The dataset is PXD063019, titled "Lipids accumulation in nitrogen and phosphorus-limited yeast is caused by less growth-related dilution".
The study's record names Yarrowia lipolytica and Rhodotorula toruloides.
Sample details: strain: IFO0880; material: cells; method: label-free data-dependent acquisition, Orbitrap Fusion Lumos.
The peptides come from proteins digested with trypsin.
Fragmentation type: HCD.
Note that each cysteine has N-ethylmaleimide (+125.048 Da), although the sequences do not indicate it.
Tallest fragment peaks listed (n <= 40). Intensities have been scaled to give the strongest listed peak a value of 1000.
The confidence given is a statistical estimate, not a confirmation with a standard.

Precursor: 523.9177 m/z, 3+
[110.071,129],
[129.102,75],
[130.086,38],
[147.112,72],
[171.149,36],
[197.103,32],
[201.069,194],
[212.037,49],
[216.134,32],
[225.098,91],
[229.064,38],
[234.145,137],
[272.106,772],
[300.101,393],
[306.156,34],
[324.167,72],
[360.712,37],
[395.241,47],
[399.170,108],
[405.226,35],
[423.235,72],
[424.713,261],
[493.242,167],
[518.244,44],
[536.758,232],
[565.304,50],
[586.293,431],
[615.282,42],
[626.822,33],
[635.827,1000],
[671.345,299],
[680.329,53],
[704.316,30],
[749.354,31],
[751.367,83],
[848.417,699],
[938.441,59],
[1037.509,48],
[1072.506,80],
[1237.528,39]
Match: CAVVSHPADTMVSK
Posterior probability: 0.99
Other candidates: n/a
PTMs: only the fixed ones
Monoisotopic mass: 1568.7327 Da
Error: -0.9 ppm
Cleavages seen: 12 of 13
Observed mass: 1568.731 Da
Termini: one end was not made by the enzyme
Order not shown by the fragments: T10-M11
Fragment assignments: 110.071: imm H | 129.102: y1-H2O | 130.086: y1-NH3 | 147.112: y1 | 197.103: SH-CO internal | 201.069: a1 | 216.134: y2-H2O | 225.098: SH internal | 234.145: y2 | 272.106: a2 | 300.101: b2 | 306.156: HPA internal | 324.167: VSH internal | 399.170: b3 | 423.235: VVSH internal | 424.713: y8++ | 493.242: y9++ | 518.244: prec-NH3+++ | 536.758: y10++ | 565.304: y5 | 586.293: y11++ | 615.282: PADTMV internal | 626.822: y12-H2O++ | 635.827: y12++ | 671.345: y13++ | 680.329: y6 | 704.316: b6-H2O | 751.367: y7 | 848.417: y8 | 1072.506: y10 | 1237.528: b11